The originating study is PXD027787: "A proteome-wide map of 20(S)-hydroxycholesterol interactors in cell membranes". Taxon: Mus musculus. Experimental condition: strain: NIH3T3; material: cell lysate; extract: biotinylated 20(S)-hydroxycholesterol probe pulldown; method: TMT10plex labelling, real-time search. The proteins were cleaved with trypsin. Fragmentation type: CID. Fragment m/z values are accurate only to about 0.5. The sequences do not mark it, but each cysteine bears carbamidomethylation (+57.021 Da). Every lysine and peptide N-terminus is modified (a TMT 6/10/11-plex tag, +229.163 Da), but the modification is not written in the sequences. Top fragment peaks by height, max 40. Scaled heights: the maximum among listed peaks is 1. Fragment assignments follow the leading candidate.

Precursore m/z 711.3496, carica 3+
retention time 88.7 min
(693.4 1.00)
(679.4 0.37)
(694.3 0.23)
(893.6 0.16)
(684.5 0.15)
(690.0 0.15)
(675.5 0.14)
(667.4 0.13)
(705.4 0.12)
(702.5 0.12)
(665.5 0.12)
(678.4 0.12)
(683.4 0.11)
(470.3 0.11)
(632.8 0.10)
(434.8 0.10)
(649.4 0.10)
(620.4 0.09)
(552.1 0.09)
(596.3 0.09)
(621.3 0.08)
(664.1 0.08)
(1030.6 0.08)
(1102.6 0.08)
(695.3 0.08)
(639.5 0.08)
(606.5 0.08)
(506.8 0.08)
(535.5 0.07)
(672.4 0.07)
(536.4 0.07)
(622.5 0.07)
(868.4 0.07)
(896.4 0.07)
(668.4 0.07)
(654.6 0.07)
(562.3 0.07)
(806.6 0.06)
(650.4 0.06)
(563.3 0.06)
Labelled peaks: 893.6 is y8, 705.4 is parent-H2O+++, 470.3 is b2-H2O or b6++, 632.8 is y11++, 434.8 is b5++, 620.4 is b8++, 552.1 is b7++, 664.1 is b9++, 1030.6 is y9, 1102.6 is b7, 506.8 is y9-H2O++, 868.4 is b5, 806.6 is y7
Top candidate: EEHQDAYHSANLVFSR
Estimated probability: 0.80
Lower-ranked matches: something else, probability 0.20
Precursor neutral mass: 2131.027 Da